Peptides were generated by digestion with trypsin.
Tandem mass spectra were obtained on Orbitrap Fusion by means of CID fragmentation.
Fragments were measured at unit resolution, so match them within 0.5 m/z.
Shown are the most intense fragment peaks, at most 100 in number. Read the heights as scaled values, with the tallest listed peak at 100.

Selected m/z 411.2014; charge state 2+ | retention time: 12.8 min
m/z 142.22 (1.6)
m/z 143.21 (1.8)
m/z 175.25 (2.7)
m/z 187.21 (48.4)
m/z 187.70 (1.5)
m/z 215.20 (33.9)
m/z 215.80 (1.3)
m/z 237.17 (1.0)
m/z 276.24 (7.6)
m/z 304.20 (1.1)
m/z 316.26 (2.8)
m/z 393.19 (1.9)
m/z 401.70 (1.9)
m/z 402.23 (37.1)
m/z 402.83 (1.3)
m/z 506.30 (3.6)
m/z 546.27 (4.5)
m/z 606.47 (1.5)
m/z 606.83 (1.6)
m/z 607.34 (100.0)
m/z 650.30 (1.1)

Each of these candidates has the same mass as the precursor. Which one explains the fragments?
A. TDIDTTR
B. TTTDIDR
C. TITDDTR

Option C.

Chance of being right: 0.98
Peaks accounted for: [(175.25, "y1"), (187.21, "a2"), (215.20, "b2"), (276.24, "y2"), (316.26, "b3"), (402.23, "prec-18^2"), (506.30, "y4"), (546.27, "b5"), (607.34, "y5")]